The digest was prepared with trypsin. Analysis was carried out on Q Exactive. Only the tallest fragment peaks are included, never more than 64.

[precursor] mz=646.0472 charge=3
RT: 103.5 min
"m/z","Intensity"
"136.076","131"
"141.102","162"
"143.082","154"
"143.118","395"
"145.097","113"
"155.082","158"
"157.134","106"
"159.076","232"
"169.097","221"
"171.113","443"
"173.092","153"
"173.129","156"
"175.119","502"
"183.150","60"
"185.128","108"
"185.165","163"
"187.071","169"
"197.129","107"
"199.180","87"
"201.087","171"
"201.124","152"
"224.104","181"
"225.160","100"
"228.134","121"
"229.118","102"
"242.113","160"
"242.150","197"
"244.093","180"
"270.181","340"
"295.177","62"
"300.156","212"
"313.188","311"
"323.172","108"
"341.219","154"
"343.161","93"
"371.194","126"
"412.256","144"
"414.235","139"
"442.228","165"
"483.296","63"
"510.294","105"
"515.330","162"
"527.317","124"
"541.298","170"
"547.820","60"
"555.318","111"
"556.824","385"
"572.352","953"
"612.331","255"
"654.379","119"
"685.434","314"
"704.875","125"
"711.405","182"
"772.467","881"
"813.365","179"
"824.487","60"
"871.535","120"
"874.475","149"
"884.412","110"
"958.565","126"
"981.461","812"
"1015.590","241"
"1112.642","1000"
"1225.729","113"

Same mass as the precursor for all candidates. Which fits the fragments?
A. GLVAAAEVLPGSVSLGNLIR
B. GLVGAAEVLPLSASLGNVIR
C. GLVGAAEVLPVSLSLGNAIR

Best fit: A

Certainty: very high
Peak labels:
- y1, 175.119
- y4, 515.330
- y5, 572.352
- y6, 685.434
- y7, 772.467
- y8, 871.535
- y9, 958.565
- y10, 1015.590
- y11, 1112.642
- y11++, 556.824
- y12, 1225.729
- b2, 171.113
- b3, 270.181
- b4, 341.219
- b5, 412.256
- b6, 483.296
- b7, 612.331
- b8, 711.405
- b9, 824.487
- y11-H2O++, 547.820
- a2, 143.118
- internal AA, 143.082
- internal PG, 155.082
- internal SL-CO, 173.129
- internal AE, 201.087
- internal SL, 201.124
- internal PGS-H2O, 224.104
- internal NL, 228.134
- internal EV, 229.118
- internal PGS, 242.113
- internal VAA, 242.150
- internal AEV, 300.156
- internal VAAA, 313.188
- internal AAAE, 343.161
- internal AAEV, 371.194
- internal PGSVSL, 541.298
Probable second peptide in the scan: TALQLLNTVPAMSWYAR, 3+, precursor 645.68. Ions: b2 173.092, b4 414.235, b5 527.317, y7 884.412, y8 981.461